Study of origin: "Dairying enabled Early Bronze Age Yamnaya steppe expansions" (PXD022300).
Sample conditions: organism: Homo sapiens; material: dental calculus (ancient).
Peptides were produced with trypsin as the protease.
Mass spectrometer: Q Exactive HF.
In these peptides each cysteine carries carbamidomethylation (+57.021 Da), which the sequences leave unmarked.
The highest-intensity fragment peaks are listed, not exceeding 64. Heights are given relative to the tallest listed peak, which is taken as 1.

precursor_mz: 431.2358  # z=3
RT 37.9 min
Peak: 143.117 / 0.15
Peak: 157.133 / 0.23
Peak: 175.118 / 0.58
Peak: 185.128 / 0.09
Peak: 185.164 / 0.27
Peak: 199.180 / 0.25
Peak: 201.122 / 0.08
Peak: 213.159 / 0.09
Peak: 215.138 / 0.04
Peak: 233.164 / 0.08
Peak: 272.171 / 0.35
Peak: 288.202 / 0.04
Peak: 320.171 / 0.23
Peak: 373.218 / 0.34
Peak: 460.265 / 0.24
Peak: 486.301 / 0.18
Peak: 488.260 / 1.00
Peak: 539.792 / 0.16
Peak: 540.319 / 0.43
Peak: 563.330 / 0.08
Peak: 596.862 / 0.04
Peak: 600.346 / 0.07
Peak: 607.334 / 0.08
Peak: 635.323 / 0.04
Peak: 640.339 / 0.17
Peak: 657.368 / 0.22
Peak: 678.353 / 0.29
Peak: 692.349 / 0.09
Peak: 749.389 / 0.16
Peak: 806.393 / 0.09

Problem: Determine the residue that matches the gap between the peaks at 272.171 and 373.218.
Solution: The separation is 101.047, consistent with threonine (T) at residue mass 101.048.

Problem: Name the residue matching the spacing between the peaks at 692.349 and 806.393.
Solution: Gap of 114.044 observed, consistent with residue mass 114.043 for asparagine (N).

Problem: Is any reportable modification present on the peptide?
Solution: None.

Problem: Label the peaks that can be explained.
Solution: y1+ 175.118, internal LT 215.138, y2+ 272.171, b2+ 320.171, y3+ 373.218, a4+ 460.265, y4+ 486.301, b4+ 488.260, y5+ 600.346, a5+ 607.334, b5+ 635.323, y6-NH3+ 640.339, y6+ 657.368, b6+ 692.349, b7+ 806.393

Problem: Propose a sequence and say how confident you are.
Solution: RYPAFGNLTPR (prob. 99%)

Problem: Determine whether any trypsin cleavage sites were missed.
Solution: The peptide has 1, after R1.

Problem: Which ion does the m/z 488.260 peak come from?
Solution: That peak, m/z 488.260, is b4+: the first 4 residues (RYPA), charge 1+.